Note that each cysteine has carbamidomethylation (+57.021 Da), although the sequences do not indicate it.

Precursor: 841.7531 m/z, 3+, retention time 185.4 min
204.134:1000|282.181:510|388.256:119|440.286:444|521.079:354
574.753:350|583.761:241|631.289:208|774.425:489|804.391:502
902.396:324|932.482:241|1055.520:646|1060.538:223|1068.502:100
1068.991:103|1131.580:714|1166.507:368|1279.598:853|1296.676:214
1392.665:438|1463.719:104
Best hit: MEDREQLYTLLAQKDWDAIGK [probable]
PTMs: none
Formula: C111H175N29O36S
Bond coverage: 9 of 20
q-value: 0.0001
Protein: DUF2726 domain-containing protein (PP_1922, Q88LK9)
Protein positions: 1-21
Observed mass: 2522.237 Da
Stretches of unproven order: M1-L7, Y8-T9, D15-D17, A18-I19, G20-K21
Annotation:
204.134  y2
388.256  y4
804.391  y7
932.482  y8
1060.538  y9
1131.580  y10
902.396  b7
1166.507  b9
583.761  b9^2+
1279.598  b10
1392.665  b11
1463.719  b12
1068.502  b17^2+
574.753  b9-H2O^2+
631.289  b10-H2O^2+

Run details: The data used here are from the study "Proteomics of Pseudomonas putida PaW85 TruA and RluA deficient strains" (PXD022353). This one is from Pseudomonas putida KT2440. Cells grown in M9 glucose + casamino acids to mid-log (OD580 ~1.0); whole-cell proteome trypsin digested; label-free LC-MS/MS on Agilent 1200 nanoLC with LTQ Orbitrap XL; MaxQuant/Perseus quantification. Cleavage enzyme: trypsin. Data were collected on LTQ Orbitrap XL.